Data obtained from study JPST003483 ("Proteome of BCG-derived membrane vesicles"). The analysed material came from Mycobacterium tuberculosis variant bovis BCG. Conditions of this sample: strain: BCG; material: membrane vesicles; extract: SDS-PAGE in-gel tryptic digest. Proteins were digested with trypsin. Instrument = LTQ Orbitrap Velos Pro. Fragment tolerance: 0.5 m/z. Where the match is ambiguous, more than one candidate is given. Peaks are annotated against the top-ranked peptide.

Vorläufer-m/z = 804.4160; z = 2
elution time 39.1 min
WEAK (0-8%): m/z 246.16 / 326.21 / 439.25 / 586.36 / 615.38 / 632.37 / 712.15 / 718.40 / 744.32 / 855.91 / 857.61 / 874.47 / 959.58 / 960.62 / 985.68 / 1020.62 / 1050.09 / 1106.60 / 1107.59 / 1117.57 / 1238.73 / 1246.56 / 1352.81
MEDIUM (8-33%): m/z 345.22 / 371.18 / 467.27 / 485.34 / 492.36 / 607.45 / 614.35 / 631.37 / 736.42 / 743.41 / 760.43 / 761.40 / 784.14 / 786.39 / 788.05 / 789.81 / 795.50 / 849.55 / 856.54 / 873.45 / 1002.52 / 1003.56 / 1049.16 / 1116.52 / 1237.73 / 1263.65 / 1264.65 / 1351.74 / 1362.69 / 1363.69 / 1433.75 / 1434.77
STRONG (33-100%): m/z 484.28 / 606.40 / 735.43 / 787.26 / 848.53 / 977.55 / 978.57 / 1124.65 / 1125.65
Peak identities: y2 = 246.16 | y3 = 345.22 | y4 = 492.36 | y5 = 606.40 | y6 = 735.43 | y7 = 848.53 | y8 = 977.55 | y9 = 1124.65 | y10 = 1237.73 | y11 = 1351.74 | y12²⁺ = 712.15 | b4 = 371.18 | b5 = 484.28 | b6 = 631.37 | b7 = 760.43 | b8 = 873.45 | b9 = 1002.52 | b10 = 1116.52 | b11 = 1263.65 | b12 = 1362.69 | b13 = 1433.75 | y6-NH3 = 718.40 | y8-H2O = 959.58 | y9-H2O = 1106.60 | b5-NH3 = 467.27 | b6-NH3 = 614.35 | b7-NH3 = 743.41 | b8-NH3 = 856.54 | b11-NH3 = 1246.56 | precursor-H2O²⁺ = 795.50 | b5 iso1 = 485.34 | y5 iso1 = 607.45 | b6-NH3 iso1 = 615.38 | b6 iso1 = 632.37 | y6 iso1 = 736.42 | b7-NH3 iso1 = 744.32 | b7 iso1 = 761.40 | y7 iso1 = 849.55 | b8-NH3 iso1 = 857.61 | b8 iso1 = 874.47 | y8 iso1 = 978.57 | b9 iso1 = 1003.56 | b10 iso1 = 1117.57 | y9 iso1 = 1125.65 | y10 iso1 = 1238.73 | b11 iso1 = 1264.65 | y11 iso1 = 1352.81 | b12 iso1 = 1363.69 | b13 iso1 = 1434.77
Potential peptides:
- [+57.0215]-AGANLFELENFVAR	65%
- another sequence or form	35%